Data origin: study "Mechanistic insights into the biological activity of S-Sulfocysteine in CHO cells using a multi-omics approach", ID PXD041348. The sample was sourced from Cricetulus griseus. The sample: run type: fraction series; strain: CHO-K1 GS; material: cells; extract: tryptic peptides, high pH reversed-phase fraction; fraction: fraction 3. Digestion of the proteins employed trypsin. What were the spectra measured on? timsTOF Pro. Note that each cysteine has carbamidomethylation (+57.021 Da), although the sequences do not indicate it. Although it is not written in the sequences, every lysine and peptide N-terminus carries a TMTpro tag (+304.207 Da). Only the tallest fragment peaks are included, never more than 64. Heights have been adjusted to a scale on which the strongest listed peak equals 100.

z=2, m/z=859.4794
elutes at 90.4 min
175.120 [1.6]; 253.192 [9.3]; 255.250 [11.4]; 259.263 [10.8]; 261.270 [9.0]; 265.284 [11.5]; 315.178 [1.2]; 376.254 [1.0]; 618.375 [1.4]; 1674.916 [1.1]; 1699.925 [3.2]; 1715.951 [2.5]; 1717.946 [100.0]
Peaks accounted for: {"y1+ +R": 175.120, "b1+ +A": 376.254, "b3+ +LE": 618.375, "prec+": 1717.946}
What it could be:
* ALEGINNGITQAGR, 60%